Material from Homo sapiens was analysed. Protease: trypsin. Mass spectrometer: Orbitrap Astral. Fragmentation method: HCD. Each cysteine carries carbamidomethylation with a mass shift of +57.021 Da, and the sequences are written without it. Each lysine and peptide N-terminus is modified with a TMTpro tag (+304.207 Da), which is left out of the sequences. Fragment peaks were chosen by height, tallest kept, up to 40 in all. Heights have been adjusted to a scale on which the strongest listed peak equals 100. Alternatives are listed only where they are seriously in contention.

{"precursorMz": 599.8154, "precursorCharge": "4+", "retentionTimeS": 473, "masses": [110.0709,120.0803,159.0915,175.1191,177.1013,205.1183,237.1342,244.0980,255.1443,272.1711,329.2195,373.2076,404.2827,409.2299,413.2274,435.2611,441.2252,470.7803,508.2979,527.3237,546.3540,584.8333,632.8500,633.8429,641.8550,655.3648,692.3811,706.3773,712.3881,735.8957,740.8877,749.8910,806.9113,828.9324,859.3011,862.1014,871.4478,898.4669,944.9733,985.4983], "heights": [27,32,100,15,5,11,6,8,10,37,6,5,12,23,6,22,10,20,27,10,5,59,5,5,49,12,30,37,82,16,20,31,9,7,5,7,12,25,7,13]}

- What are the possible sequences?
  VPRPDALDNESWGFVHPR (99%)

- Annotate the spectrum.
  110.0709 Imm-H, 120.0803 Imm-F, 159.0915 Imm-W, 175.1191 y(1), 205.1183 y(3)++, 237.1342 internal VH, 255.1443 y(2)-NH3, 272.1711 y(2), 329.2195 b(3)++, 404.2827 b(1), 409.2299 y(3), 435.2611 b(5)++, 441.2252 y(7)-NH3++, 470.7803 b(6)++, 508.2979 y(4), 527.3237 b(7)++, 584.8333 b(8)++, 632.8500 b(9)-H2O++, 641.8550 b(9)++, 655.3648 y(5), 706.3773 b(10)++, 712.3881 y(6), 740.8877 b(11)-H2O++, 749.8910 b(11)++, 871.4478 b(13)++, 898.4669 y(7), 944.9733 b(14)++, 985.4983 y(8)

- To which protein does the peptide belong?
  Reticulophagy regulator 3 (RETREG3, Q86VR2), residues 116 to 133.